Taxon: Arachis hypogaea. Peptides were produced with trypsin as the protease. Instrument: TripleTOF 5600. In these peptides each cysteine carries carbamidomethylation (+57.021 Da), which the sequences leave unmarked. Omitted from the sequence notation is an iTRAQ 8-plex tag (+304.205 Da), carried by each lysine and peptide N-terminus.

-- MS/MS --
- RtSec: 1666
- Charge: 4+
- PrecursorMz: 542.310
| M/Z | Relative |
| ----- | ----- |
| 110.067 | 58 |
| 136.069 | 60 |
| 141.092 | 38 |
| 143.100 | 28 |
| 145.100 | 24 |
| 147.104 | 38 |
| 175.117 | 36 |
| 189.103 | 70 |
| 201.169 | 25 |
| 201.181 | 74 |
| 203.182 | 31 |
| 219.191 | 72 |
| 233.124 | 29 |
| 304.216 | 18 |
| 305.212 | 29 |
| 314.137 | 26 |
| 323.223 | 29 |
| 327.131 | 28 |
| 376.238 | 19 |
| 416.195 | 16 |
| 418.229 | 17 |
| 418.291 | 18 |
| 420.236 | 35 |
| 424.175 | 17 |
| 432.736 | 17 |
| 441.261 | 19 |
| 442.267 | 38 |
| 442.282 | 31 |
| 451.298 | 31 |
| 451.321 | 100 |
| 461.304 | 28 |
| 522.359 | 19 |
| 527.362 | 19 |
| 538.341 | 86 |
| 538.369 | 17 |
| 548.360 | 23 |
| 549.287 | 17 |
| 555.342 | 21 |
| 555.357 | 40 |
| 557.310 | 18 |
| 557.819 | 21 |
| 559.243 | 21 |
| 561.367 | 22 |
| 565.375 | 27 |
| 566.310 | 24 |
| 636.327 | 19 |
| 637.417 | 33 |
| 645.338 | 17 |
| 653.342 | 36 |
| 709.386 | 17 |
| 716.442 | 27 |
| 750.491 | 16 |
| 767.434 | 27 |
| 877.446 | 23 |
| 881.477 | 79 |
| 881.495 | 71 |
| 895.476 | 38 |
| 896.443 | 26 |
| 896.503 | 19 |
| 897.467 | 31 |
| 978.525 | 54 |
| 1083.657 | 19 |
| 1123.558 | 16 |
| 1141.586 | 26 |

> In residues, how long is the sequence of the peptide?
13 residues in total.

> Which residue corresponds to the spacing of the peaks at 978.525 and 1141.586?
gap=163.061; residue=tyrosine (Y); residue mass=163.063

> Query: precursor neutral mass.
The neutral mass is 2165.211 Da, from (m/z − 1.00728) × 4.

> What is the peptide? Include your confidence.
HLPNDPYFQLVSK, probability 0.99

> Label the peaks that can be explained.
451.321	y1
538.341	y2
637.417	y3
750.491	y4
442.267	b1
555.357	b2
881.477	b5
978.525	b6
1141.586	b7
432.736	b5-NH3^2+
1123.558	b7-H2O
636.327	b8-NH3^2+
527.362	a2
305.212	tag ion